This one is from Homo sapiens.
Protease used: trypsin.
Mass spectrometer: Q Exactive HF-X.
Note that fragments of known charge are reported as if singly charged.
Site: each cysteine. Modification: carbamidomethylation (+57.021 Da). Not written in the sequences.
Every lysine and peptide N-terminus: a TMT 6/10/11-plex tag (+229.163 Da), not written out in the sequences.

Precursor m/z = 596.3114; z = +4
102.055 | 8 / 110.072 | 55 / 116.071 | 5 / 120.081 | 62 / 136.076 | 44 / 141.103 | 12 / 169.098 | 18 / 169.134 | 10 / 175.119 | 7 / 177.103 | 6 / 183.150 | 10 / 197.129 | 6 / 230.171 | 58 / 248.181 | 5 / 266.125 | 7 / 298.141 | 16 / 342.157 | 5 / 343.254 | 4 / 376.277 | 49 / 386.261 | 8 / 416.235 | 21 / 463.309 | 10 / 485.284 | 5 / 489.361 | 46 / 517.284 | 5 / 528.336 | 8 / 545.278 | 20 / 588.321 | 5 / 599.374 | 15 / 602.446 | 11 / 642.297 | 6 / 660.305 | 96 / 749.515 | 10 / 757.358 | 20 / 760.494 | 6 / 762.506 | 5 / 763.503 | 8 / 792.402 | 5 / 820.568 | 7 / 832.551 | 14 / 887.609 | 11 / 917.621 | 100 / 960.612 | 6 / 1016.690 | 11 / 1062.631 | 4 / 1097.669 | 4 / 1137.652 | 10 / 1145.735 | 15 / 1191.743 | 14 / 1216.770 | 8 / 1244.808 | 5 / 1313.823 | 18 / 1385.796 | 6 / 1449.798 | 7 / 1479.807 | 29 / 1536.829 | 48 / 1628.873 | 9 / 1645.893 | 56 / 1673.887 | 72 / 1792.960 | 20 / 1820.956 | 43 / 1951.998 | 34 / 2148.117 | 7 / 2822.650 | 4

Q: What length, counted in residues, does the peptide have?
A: Its length is 16 residues.

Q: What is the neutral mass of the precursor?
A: In daltons, 2381.216, from (m/z − 1.00728) × 4.

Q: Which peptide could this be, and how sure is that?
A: ADEDPIM[Oxidation]GFHQM[Oxidation]FLLK
Conf.: firm

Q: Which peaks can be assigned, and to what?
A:
102.055: Imm-E
110.072: Imm-H
120.081: Imm-F
230.171: intact tag
342.157: GFH internal
376.277: y1
416.235: b2
489.361: y2
517.284: a3
545.278: b3
602.446: y3
642.297: b4-H2O
660.305: b4
749.515: y4
757.358: b5
832.551: y5-CH4SO
960.612: y6-CH4SO
1097.669: y7-CH4SO